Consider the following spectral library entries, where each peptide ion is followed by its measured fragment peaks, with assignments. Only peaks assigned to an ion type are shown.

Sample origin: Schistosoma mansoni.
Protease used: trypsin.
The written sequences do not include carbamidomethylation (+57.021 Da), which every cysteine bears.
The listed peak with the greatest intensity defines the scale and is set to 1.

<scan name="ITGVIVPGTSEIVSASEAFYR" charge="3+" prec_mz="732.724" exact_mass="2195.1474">
<Mz>155.081 175.119 187.144 215.139 254.150 256.129 258.145 270.181 338.183 343.234 371.229 472.204 484.314 485.252 556.288 583.382 585.288 685.331 772.363 843.397 930.431 1029.500 1054.581 1142.583 1613.783</Mz>
<RelativeIntensity>0.05 0.19 0.07 0.08 0.09 0.04 0.09 0.04 0.05 0.10 0.16 0.18 0.10 0.07 0.17 0.11 0.07 0.10 0.39 0.27 1.00 0.46 0.05 0.05 0.04</RelativeIntensity>
<ann>"PG internal" "y1" "a2" "b2" "b3-H2O" "PGT internal" "TGV internal" "GVI internal" "y2" "a4" "b4" "PGTSE internal" "b5" "y3" "y4" "b6" "PGTSEI internal" "y5" "y6" "y7" "y8" "y9" "b11" "y10" "y15"</ann>
</scan>
Match confidence: almost certain

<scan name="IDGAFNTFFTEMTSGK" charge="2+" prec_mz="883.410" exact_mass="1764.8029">
<Mz>129.102 147.113 201.123 229.118 244.093 286.140 291.166 357.176 391.160 392.211 523.256 753.342 900.411 1047.476 1245.548 1262.563</Mz>
<RelativeIntensity>0.77 0.25 0.30 0.27 0.86 1.00 0.34 0.22 0.19 0.20 0.18 0.93 0.82 0.83 0.31 0.49</RelativeIntensity>
<ann>"y1-H2O" "y1" "a2" "b2" "DGA internal" "b3" "y3" "b4" "DGAF internal" "y4" "y5" "y7" "y8" "y9" "y11-NH3" "y11"</ann>
</scan>
Match confidence: almost certain